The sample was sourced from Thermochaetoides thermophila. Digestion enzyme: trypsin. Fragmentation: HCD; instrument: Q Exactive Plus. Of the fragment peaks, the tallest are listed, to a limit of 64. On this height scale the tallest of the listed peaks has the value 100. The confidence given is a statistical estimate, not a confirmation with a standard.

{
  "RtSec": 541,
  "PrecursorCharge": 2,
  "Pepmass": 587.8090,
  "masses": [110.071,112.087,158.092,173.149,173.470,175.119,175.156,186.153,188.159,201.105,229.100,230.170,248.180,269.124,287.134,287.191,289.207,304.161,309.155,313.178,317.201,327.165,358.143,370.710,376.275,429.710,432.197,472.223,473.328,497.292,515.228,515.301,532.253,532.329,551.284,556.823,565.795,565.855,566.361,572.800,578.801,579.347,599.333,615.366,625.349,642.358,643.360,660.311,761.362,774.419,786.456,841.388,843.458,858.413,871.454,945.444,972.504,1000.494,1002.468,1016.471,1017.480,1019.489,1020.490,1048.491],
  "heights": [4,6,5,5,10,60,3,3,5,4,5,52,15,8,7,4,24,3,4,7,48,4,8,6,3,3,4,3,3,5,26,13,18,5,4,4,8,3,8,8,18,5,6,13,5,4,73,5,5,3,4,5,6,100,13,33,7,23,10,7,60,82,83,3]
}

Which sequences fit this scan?
[TMT6plex]-SPTQPMER (near certain, 99%)

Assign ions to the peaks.
* 112.087 = imm R-17
* 158.092 = y1-17
* 175.119 = y1
* 201.105 = int(PM-28)
* 229.100 = int(PM)
* 230.170 = cleaved tag
* 287.134 = y2-17
* 289.207 = a1
* 304.161 = y2
* 309.155 = int(PTQ-18)
* 317.201 = b1
* 327.165 = int(PTQ)
* 358.143 = int(PME)
* 429.710 = y7^2
* 497.292 = b3-18
* 515.228 = y4-17
* 515.301 = b3
* 532.253 = y4
* 578.801 = prec-18^2
* 615.366 = a4
* 625.349 = b4-18
* 643.360 = b4
* 660.311 = y5
* 761.362 = y6
* 841.388 = y7-17
* 843.458 = a6
* 858.413 = y7
* 871.454 = b6
* 972.504 = a7
* 1000.494 = b7